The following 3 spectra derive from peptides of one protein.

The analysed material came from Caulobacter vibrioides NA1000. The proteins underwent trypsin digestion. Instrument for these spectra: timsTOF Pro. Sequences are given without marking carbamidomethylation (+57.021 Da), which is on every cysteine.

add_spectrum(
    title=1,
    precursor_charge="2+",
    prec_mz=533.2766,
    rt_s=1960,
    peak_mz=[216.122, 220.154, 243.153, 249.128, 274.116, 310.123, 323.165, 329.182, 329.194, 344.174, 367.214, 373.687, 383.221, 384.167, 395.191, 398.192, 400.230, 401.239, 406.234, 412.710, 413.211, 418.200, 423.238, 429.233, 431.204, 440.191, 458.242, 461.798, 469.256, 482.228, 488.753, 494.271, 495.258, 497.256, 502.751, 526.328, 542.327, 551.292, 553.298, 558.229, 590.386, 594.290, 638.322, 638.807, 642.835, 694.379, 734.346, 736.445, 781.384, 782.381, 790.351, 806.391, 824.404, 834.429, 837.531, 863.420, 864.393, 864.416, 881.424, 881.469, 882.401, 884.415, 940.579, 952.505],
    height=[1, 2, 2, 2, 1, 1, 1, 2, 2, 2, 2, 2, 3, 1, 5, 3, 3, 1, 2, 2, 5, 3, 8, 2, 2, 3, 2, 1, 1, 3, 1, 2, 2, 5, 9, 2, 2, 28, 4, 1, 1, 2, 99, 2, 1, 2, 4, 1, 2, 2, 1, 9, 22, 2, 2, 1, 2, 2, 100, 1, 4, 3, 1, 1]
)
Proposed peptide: ALGWSGATFR (99%)
Peak labels: 274.116 [int WS] | 412.710 [y7++] | 423.238 [y3] | 488.753 [y9-H2O++] | 494.271 [y4] | 497.256 [b5-H2O] | 551.292 [y5] | 638.322 [y6] | 806.391 [y7-H2O] | 824.404 [y7] | 863.420 [y8-H2O] | 864.393 [y8-NH3] | 881.424 [y8]

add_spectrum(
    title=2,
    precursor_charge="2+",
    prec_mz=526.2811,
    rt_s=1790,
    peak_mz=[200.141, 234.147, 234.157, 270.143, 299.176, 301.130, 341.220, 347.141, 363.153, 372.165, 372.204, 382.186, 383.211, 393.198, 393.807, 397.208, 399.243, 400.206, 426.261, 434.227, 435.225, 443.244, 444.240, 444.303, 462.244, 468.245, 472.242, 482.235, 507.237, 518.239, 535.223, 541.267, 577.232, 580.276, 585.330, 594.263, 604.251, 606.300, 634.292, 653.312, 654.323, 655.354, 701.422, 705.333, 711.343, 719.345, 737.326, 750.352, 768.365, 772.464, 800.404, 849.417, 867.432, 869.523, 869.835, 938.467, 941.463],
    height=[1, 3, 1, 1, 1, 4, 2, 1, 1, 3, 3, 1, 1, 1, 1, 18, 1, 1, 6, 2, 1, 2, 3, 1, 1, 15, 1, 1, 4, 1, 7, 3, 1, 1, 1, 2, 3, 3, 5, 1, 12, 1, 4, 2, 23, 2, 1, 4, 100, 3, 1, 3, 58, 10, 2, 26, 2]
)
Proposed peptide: LAVGGWAYSK (99%)
Peak labels: 234.147 [y2] | 301.130 [int GGW] | 341.220 [b4] | 372.165 [int GGWA] | 397.208 [y3] | 434.227 [y8++] | 468.245 [y4] | 654.323 [y5] | 655.354 [b7] | 711.343 [y6] | 750.352 [y7-H2O] | 768.365 [y7] | 800.404 [b8-H2O] | 849.417 [y8-H2O] | 867.432 [y8] | 938.467 [y9]

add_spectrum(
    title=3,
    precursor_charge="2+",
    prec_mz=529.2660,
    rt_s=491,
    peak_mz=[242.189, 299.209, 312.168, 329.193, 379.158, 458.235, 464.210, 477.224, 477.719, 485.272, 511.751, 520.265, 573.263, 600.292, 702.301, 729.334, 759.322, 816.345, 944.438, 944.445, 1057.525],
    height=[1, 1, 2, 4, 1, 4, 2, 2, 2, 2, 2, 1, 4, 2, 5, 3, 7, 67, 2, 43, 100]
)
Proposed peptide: IKGGEDEPGR (99%)
Peak labels: 242.189 [b2] | 299.209 [b3] | 312.168 [y3-NH3] | 329.193 [y3] | 458.235 [y4] | 464.210 [y9-NH3++] | 485.272 [b5] | 520.265 [p-H2O++] | 573.263 [y5] | 600.292 [b6] | 702.301 [y6] | 729.334 [b7] | 759.322 [y7] | 816.345 [y8] | 944.445 [y9] | 1057.525 [p]

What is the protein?
Porin (CCNA_02982, A0A0H3CBY4).

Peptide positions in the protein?
ALGWSGATFR (70-79), LAVGGWAYSK (229-238), IKGGEDEPGR (268-277).

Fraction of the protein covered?
30 of 390 residues (8%).